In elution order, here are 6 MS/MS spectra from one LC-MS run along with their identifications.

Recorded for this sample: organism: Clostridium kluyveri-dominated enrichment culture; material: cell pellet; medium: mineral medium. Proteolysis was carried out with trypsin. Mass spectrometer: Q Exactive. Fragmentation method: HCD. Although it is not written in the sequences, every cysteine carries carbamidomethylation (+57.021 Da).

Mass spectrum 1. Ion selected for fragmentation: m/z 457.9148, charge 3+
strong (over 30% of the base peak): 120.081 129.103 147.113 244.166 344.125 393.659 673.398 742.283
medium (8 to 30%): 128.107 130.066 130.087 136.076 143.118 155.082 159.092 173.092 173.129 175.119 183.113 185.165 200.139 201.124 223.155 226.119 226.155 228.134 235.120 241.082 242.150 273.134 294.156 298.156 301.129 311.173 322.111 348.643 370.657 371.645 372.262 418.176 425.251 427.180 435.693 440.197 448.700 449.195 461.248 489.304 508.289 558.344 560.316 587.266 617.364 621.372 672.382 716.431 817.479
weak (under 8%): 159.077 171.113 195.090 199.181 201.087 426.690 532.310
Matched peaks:
m/z 129.103: y1-H2O
m/z 244.166: y2
m/z 147.113: y1
m/z 159.092: W immonium
m/z 130.087: y1-NH3
m/z 226.155: y2-H2O
m/z 587.266: b5
m/z 183.113: b2-NH3
m/z 672.382: y5
m/z 558.344: y4
m/z 372.262: y3
m/z 200.139: b2
m/z 311.173: b3-H2O
First choice: KAEEELNWKPK, 99%
Modifications: none
Elemental formula: C62H98N16O19
Intensity explained: 29%
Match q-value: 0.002
Order not shown by the fragments: K1-A2

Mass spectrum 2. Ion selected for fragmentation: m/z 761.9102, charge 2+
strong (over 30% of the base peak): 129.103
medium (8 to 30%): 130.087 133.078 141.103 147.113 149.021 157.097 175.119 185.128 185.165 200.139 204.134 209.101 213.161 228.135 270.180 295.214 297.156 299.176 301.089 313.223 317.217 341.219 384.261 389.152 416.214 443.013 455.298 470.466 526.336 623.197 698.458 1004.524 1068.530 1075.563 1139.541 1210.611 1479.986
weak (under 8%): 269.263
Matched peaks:
m/z 129.103: y1-H2O
m/z 200.139: b2
m/z 147.113: y1
m/z 295.214: b3-H2O
m/z 1075.563: y11-CH4SO
m/z 313.223: b3
m/z 1210.611: y12
m/z 1068.530: y10
m/z 1004.524: y10-CH4SO
m/z 384.261: b4
m/z 130.087: y1-NH3
m/z 526.336: b6
m/z 455.298: b5
First choice: AKLAAATVAM(+15.99)ETTTK, 90%
Modifications: oxidation on M10
Elemental formula: C64H115N17O23S
Intensity explained: 45%
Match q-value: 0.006
Order not shown by the fragments: A1-K2, T7-T14

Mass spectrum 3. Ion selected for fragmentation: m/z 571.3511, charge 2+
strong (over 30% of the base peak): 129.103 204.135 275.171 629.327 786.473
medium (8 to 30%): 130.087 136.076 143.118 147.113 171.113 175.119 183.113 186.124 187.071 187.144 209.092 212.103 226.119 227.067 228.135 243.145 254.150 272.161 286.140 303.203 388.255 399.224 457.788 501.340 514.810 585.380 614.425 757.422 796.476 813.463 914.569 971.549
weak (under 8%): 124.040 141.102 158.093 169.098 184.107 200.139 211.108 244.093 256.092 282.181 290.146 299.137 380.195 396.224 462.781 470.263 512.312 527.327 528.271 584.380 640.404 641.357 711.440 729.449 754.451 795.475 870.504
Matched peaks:
m/z 129.103: y1-H2O
m/z 204.135: y2
m/z 786.473: y8
m/z 275.171: y3
m/z 147.113: y1
m/z 388.255: y4
m/z 130.087: y1-NH3
m/z 914.569: y9
m/z 399.224: internal-GDII
m/z 286.140: internal-GDI
m/z 457.788: y9^2+
m/z 186.124: y2-H2O
m/z 228.135: b2
m/z 514.810: y10^2+
m/z 614.425: y6
m/z 501.340: y5
m/z 754.451: b7
m/z 729.449: y7
m/z 641.357: b6
m/z 211.108: b2-NH3
m/z 396.224: b4-NH3
m/z 711.440: y7-H2O
m/z 200.139: a2
First choice: INKGDIIIAGK, 99%
Modifications: none
Elemental formula: C51H92N14O15
Intensity explained: 51%
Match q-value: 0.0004
Order not shown by the fragments: none

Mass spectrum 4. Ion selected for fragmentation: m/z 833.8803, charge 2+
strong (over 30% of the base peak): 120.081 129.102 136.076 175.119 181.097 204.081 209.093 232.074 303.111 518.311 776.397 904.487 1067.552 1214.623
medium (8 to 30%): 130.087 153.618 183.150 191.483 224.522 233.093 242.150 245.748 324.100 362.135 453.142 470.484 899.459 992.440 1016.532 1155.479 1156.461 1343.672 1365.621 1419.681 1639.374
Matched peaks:
m/z 136.076: Y immonium
m/z 1067.552: y8
m/z 175.119: y1
m/z 518.311: y4
m/z 1214.623: y9
m/z 904.487: y7
m/z 776.397: y6
m/z 120.081: F immonium
m/z 1343.672: y10
m/z 453.142: b3
m/z 324.100: b2
First choice: YCEFYKEEPFVR, 99%
Modifications: only the fixed ones
Elemental formula: C78H107N17O22S
Intensity explained: 41%
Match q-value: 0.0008
Order not shown by the fragments: Y1-C2, P9-V11

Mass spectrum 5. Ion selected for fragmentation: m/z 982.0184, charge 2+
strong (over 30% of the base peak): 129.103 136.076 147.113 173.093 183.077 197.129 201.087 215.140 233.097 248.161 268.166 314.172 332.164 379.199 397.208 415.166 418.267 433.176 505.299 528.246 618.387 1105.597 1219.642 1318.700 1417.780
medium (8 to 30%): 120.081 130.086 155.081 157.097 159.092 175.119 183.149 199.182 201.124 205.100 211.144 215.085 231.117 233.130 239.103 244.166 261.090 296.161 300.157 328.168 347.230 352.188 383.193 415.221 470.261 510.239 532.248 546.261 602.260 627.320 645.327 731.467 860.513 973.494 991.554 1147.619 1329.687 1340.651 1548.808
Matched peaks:
m/z 397.208: b4-H2O
m/z 1318.700: y12
m/z 1219.642: y11
m/z 505.299: y5
m/z 201.087: b2
m/z 129.103: y1-H2O
m/z 233.097: internal-TM
m/z 528.246: b5-H2O
m/z 248.161: y2
m/z 418.267: y4
m/z 618.387: y6
m/z 215.140: internal-IT
m/z 197.129: internal-IT-H2O
m/z 147.113: y1
m/z 1417.780: y13
m/z 173.093: a2
m/z 183.077: b2-H2O
m/z 332.164: internal-TMV
m/z 314.172: b3
m/z 1105.597: y10
m/z 973.494: precursor-NH3^2+
m/z 860.513: y8
m/z 347.230: y3
m/z 415.221: b4
m/z 991.554: y9
m/z 731.467: y7
m/z 205.100: internal-TM-CO
m/z 627.320: b6-H2O
m/z 296.161: b3-H2O
m/z 1548.808: y14
m/z 130.086: y1-NH3
m/z 215.085: internal-TM-H2O
m/z 261.090: internal-ME
m/z 546.261: b5
m/z 645.327: b6
m/z 201.124: internal-LS
m/z 231.117: internal-MV
First choice: EAITMVVNNMELLSAVTK, 99%
Modifications: none
Elemental formula: C84H147N21O28S2
Intensity explained: 69%
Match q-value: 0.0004
Order not shown by the fragments: E1-A2

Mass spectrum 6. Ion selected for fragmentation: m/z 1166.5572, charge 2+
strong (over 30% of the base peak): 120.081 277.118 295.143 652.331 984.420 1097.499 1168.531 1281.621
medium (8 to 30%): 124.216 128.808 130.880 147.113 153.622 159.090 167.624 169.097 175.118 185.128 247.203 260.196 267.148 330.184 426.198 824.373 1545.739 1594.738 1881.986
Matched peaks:
m/z 120.081: F immonium
m/z 1097.499: y9
m/z 295.143: b2
m/z 984.420: y8
m/z 1281.621: y11
m/z 652.331: y5
m/z 1168.531: y10
m/z 277.118: internal-FE
m/z 267.148: a2
m/z 824.373: y7
m/z 260.196: y2
m/z 147.113: y1
m/z 185.128: internal-IA
First choice: FFENTVAEIIALCGDYNDLK, 90%
Modifications: only the fixed ones
Elemental formula: C105H158N24O34S
Intensity explained: 65%
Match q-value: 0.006
Order not shown by the fragments: E3-I9, G14-D15, Y16-D18